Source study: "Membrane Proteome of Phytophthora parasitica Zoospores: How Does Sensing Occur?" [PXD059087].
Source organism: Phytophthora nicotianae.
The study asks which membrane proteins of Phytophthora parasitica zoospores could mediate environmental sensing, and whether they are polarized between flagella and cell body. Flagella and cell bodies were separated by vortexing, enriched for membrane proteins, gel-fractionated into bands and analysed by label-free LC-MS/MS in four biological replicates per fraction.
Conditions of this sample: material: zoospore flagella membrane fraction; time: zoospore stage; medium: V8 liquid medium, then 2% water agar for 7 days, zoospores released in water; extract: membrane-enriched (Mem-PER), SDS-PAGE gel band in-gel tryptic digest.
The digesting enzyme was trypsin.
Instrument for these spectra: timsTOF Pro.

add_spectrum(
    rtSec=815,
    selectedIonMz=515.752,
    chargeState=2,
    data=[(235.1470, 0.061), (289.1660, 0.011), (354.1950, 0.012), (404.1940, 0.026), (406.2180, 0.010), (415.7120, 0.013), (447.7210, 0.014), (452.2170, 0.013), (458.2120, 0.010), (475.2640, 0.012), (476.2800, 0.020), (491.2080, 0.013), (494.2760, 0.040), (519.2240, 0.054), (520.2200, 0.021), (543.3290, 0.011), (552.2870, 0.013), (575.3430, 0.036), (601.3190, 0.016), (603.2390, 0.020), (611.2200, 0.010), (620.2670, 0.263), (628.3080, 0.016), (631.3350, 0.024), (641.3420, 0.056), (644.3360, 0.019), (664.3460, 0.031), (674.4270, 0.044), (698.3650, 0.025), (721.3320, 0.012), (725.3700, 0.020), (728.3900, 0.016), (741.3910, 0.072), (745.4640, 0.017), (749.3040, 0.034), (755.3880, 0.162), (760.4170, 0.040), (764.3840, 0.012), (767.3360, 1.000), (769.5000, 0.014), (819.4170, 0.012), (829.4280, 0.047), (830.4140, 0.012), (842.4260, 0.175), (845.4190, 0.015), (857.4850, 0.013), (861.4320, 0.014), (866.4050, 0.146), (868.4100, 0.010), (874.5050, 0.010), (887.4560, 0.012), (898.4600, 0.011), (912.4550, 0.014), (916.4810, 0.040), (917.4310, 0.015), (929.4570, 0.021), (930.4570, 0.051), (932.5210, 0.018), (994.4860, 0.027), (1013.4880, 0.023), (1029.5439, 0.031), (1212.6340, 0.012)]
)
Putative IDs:
  TSSGGFGYVR (confidence 99%)
Formula: C45H67N13O15
Explained intensity: 18%
Annotated peaks: y4 = 494.2760; b6-H2O = 519.2240; y5 = 641.3420; y6 = 698.3650; y7 = 755.3880; y8 = 842.4260; y9 = 929.4570
Likely co-fragmented peptide: YVFTDDNR (2+, m/z 515.24): y2 = 289.1660; y3 = 404.1940; y5 = 620.2670; y6 = 767.3360; y7 = 866.4050